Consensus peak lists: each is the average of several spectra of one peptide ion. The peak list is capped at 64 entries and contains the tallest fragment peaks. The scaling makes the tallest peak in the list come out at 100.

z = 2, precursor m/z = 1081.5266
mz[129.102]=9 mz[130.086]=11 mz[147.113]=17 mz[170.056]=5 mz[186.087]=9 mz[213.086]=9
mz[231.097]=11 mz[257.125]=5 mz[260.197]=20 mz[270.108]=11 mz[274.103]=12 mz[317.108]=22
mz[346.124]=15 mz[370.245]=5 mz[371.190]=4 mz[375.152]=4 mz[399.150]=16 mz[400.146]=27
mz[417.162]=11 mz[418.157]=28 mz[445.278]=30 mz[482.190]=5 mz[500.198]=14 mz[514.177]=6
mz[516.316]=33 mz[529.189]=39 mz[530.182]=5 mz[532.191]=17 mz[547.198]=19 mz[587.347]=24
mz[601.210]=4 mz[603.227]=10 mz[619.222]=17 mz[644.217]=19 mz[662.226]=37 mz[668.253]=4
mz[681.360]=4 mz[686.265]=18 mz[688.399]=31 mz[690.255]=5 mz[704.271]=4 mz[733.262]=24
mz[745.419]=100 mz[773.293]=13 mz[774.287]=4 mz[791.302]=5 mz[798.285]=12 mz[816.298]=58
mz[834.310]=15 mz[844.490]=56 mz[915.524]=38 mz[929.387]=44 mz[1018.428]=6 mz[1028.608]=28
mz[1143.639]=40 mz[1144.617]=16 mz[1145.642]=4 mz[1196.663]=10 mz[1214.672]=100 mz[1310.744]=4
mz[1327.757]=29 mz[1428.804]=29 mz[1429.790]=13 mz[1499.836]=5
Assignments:
y1 +K: 147.11
y2 +I: 260.20
y4 +GQ: 445.28
y5 +A: 516.32
y6 +A: 587.35
y7 +T: 688.40
y8 +G: 745.42
y9 +V: 844.49
y10 +A: 915.52
y11 +L: 1028.61
y12 +D: 1143.64
y13 +A: 1214.67
y14 +I: 1327.76
y15 +T: 1428.80
y16 +A: 1499.84
b3 +SGE: 274.10
b4 +T: 375.15
y1-H2O: 129.10
y1-NH3: 130.09
y3-H2O: 370.25
y13-H2O: 1196.66
int. GQ: 186.09
int. ET-H2O: 213.09
int. ET: 231.10
int. AGQ: 257.13
int. ADLA: 371.19
y15 isotope: 1429.79
Rank 1: SGETE[+43.9898]DATIADLAVGTAAGQIK
Confidence in the match: very strong
Elemental formula: C89H148N24O38
Monoisotopic mass: 2161.0386 Da
Organism: Escherichia coli

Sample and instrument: Material from Escherichia coli was analysed. Fragmentation was done with HCD.